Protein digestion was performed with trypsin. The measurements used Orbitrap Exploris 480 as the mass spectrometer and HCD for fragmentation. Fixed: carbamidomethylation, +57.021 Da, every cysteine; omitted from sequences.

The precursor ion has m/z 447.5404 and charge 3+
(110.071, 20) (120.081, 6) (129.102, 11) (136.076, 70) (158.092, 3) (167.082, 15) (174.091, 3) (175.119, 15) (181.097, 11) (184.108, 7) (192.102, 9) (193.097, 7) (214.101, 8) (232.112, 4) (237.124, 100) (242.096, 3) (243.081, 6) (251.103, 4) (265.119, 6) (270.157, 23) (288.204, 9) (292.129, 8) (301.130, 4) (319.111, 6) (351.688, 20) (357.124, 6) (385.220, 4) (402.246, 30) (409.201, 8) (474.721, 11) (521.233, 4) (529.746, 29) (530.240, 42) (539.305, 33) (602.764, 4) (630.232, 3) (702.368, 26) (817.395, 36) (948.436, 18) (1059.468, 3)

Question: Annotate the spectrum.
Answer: 175.119 = y1 +R, 288.204 = y2 +L, 402.246 = y3 +N, 539.305 = y4 +H, 270.157 = y4 2+, 702.368 = y5 +Y, 351.688 = y5 2+, 817.395 = y6 +D, 409.201 = y6 2+, 948.436 = y7 +M, 474.721 = y7 2+, 265.119 = b2 +TY, 158.092 = y1-NH3, 385.220 = y3-NH3, 1059.468 = y8-NH3, 529.746 = y8-H2O 2+, 530.240 = y8-NH3 2+, 237.124 = a2, 292.129 = internal YQ, 301.130 = internal YH, 110.071 = imm. H, 136.076 = imm. Y

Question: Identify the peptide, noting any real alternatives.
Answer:
* TYQMDYHNLR | 0.99

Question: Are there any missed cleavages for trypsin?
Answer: Count: 0.

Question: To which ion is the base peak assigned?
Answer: The peak at m/z 237.124 is a2: the first 2 residues (TY), charge 1+, minus CO.